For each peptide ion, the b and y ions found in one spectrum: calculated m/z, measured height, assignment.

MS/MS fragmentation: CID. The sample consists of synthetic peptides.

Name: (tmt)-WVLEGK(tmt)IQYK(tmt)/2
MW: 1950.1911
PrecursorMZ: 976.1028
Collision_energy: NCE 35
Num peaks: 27
376.276 28 y1+
416.250 45 b1+
515.318 53 b2+
539.339 41 y2+
569.373 3 y5++
586.366 5 b6++
597.884 47 y6++
628.402 39 b3+
642.908 6 b7++
662.405 9 y7++
667.398 39 y3+
706.937 14 b8++
718.948 13 y8++
757.445 80 b4+
768.482 19 y9++
780.482 44 y4+
788.469 20 b9++
814.466 6 b5+
1137.740 8 y5+
1171.724 42 b6+
1194.761 100 y6+
1284.808 44 b7+
1323.804 45 y7+
1412.867 30 b8+
1436.888 64 y8+
1535.956 38 y9+
1575.930 29 b9+

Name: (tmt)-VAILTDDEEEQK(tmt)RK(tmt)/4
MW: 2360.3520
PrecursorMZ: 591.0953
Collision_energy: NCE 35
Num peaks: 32
329.239 5 b1+
339.903 16 y4+++
376.276 6 y1+
382.917 24 y5+++
400.276 9 b2+
425.931 32 y6+++
468.945 100 y7+++
507.288 81 y8+++
509.350 1 y4++
513.360 18 b3+
545.630 3 y9+++
573.872 4 y5++
617.007 8 y11+++
626.444 13 b4+
638.393 2 y6++
654.702 9 y12+++
662.702 4 b13+++
678.381 27 y13+++
702.914 5 y7++
727.492 3 b5+
760.428 8 y8++
817.941 9 y9++
842.518 18 b6+
868.465 17 y10++
915.498 1 b12++
925.007 7 y11++
957.545 19 b7+
981.549 4 y12++
1017.693 6 y4+
1086.588 4 b8+
1215.631 2 b9+
1344.673 2 b10+

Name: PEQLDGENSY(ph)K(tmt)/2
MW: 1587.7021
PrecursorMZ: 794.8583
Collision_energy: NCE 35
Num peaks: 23
227.103 2 b2+
355.161 25 b3+
376.276 20 y1+
468.245 14 b4+
475.215 1 y5++
503.726 2 y6++
561.239 2 y7++
583.272 56 b5+
617.781 3 y8++
619.305 20 y2+
640.294 4 b6+
681.811 12 y9++
706.337 34 y3+
746.332 100 y10++
769.336 23 b7+
820.380 43 y4+
883.379 8 b8+
949.423 5 y5+
970.411 4 b9+
1006.444 85 y6+
1121.471 34 y7+
1213.441 3 b10+
1234.555 16 y8+

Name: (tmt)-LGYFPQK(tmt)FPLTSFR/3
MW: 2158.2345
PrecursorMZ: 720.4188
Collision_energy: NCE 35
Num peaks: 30
312.179 3 y5++
322.187 2 y2+
343.254 14 b1+
360.706 3 y6++
400.276 9 b2+
409.219 5 y3+
510.267 6 y4+
563.339 35 b3+
612.869 13 y8++
623.351 5 y5+
646.892 100 b7++
676.898 6 y9++
710.407 41 b4+
725.424 19 y10++
768.953 2 b9++
798.959 40 y11++
807.460 2 b5+
825.495 37 b10++
867.472 28 y7+
876.018 22 b11++
880.490 18 y12++
909.001 87 y13++
919.534 18 b12++
935.519 5 b6+
993.069 21 b13++
1224.730 4 y8+
1292.777 7 b7+
1352.789 1 y9+
1439.845 3 b8+
1449.842 6 y10+

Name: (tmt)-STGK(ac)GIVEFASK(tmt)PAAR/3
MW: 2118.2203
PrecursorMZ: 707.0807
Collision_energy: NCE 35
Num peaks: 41
246.156 2 y2+
317.193 9 y3+
323.192 3 b4++
351.703 12 b5++
386.256 8 y5++
408.245 12 b6++
414.246 46 y4+
418.250 6 b2+
429.772 7 y6++
457.779 8 b7++
465.290 12 y7++
475.271 5 b3+
522.300 6 b8++
538.824 98 y8++
595.835 2 b9++
603.346 15 y9++
631.353 3 b10++
645.377 49 b4+
652.880 28 y10++
674.869 15 b11++
702.398 6 b5+
737.933 22 y12++
771.504 12 y5+
815.482 65 b6+
822.985 9 y13++
851.496 34 y14++
853.498 100 b12++
858.536 34 y6+
902.024 40 b13++
914.551 23 b7+
929.573 33 y7+
937.543 23 b14++
973.062 57 b15++
1043.593 43 b8+
1076.641 25 y8+
1190.662 7 b9+
1205.684 23 y9+
1261.699 6 b10+
1304.752 14 y10+
1348.731 3 b11+
1474.858 4 y12+

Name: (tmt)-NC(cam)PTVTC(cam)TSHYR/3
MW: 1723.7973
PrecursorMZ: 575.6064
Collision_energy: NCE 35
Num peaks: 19
175.119 20 y1+
338.182 30 y2+
344.213 10 b1+
412.179 20 y6++
462.703 50 y7++
475.241 30 y3+
504.244 70 b2+
512.237 30 y8++
562.273 70 y4+
611.288 10 y10++
663.321 100 y5+
694.318 10 b10++
702.344 40 b4+
775.850 20 b11++
801.413 40 b5+
823.352 50 y6+
902.460 20 b6+
924.399 70 y7+
1023.468 10 y8+

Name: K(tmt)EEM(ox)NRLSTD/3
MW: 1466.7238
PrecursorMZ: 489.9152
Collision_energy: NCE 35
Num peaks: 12
235.092 19 y2+
322.124 10 y3+
382.197 10 b4++
426.698 10 y7++
435.209 10 y4+
517.269 32 b6++
573.811 71 b7++
591.310 3 y5+
616.350 6 b3+
617.327 90 b8++
667.850 100 b9++
705.353 10 y6+

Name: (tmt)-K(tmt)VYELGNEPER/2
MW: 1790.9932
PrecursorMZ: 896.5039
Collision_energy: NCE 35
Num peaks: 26
322.654 1 y5++
401.214 64 y3+
530.257 7 y4+
546.347 7 b5++
553.759 1 y9++
574.858 7 b6++
587.428 77 b1+
631.879 26 b7++
644.300 7 y5+
686.497 32 b2+
696.400 46 b8++
701.321 22 y6+
744.927 10 b9++
809.448 35 b10++
814.405 99 y7+
849.560 28 b3+
943.448 13 y8+
978.602 99 b4+
1091.687 28 b5+
1106.511 43 y9+
1148.708 16 b6+
1205.580 63 y10+
1262.751 36 b7+
1391.793 100 b8+
1488.846 1 b9+
1617.889 42 b10+